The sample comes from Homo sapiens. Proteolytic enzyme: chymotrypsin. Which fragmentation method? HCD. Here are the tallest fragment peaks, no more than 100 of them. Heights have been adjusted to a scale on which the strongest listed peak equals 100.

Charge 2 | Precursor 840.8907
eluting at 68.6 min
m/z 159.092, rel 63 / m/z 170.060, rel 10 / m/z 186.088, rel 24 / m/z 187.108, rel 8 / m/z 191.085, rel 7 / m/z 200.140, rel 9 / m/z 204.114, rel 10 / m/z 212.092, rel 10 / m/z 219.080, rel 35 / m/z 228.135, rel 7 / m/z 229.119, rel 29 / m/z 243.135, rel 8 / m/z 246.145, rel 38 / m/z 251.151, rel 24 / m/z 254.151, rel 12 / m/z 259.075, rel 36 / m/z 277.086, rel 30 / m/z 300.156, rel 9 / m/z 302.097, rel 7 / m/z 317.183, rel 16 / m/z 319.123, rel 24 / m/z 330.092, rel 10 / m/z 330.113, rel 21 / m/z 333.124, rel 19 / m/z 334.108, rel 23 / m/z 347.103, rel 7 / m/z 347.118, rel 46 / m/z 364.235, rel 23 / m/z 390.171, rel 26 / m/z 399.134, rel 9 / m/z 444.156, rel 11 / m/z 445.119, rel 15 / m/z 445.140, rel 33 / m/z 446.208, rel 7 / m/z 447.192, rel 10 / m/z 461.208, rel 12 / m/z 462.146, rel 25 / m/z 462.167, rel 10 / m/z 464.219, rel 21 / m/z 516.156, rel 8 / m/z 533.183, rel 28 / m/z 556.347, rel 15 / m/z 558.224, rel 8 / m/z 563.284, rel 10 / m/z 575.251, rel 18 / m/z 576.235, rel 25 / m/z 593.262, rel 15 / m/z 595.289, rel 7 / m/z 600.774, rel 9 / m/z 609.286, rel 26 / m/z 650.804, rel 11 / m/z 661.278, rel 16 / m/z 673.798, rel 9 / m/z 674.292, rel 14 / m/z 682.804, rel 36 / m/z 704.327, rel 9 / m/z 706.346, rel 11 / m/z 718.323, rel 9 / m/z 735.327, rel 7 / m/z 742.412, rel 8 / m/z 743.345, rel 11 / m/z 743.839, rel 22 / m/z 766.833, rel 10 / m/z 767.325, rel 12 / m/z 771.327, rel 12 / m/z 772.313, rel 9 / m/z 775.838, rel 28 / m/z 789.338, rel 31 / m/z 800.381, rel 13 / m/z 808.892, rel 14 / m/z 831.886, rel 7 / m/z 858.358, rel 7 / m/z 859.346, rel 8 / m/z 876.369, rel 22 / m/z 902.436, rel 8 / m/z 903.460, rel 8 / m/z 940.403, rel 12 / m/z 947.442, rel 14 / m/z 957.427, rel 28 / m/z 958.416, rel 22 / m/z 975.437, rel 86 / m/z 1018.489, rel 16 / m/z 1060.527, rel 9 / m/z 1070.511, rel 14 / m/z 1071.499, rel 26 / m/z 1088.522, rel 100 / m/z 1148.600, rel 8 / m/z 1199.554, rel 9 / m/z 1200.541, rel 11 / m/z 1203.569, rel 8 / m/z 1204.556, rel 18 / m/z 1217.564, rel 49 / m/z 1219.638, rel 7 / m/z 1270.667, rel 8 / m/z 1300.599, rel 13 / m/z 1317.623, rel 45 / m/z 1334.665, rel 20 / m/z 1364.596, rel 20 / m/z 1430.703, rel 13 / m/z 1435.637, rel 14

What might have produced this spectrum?
1. WC(cam)DAKQSVIEM(ox)ANL (firm, 99%)

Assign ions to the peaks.
159.092 -> imm W, 186.088 -> internal AN, 187.108 -> internal SV, 191.085 -> internal M(ox)A-CO, 200.140 -> internal AK, 219.080 -> internal M(ox)A, 228.135 -> y2-H2O, 229.119 -> y2-NH3, 243.135 -> internal IE, 246.145 -> y2, 259.075 -> internal EM(ox)-H2O, 277.086 -> internal EM(ox), 300.156 -> y3-NH3, 317.183 -> y3, 319.123 -> a2, 333.124 -> internal M(ox)AN, 347.103 -> internal C(cam)DA, 347.118 -> b2, 390.171 -> internal IEM(ox), 446.208 -> y4-H2O, 447.192 -> y4-NH3, 461.208 -> internal IEM(ox)A, 462.146 -> b3, 462.167 -> internal EM(ox)AN, 464.219 -> y4, 533.183 -> b4, 575.251 -> y5-H2O, 576.235 -> y5-NH3, 593.262 -> y5, 600.774 -> b10-NH3++, 609.286 -> b10++, 661.278 -> b5, 673.798 -> b11-H2O++, 674.292 -> b11-NH3++, 682.804 -> b11++, 706.346 -> y6, 718.323 -> b12++, 766.833 -> b13-NH3++, 771.327 -> b6-H2O, 772.313 -> b6-NH3, 789.338 -> b6, 808.892 -> precursor-CH4SO++, 831.886 -> precursor-H2O++, 858.358 -> b7-H2O, 859.346 -> b7-NH3, 876.369 -> b7, 947.442 -> a8, 957.427 -> b8-H2O, 958.416 -> b8-NH3, 975.437 -> b8, 1060.527 -> a9, 1070.511 -> b9-H2O, 1071.499 -> b9-NH3, 1088.522 -> b9, 1148.600 -> y10, 1199.554 -> b10-H2O, 1200.541 -> b10-NH3, 1217.564 -> b10, 1219.638 -> y11, 1270.667 -> y12-CH4SO, 1300.599 -> b11-CH4SO, 1334.665 -> y12, 1364.596 -> b11, 1430.703 -> y13-CH4SO, 1435.637 -> b12

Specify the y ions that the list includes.
y2, y3, y4, y5, y6, y10, y11 and y12.

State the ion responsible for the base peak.
The peak at m/z 1088.522 belongs to b9, i.e. the first 9 residues (WCDAKQSVI), charge 1+.

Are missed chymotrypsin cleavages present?
1, after W1.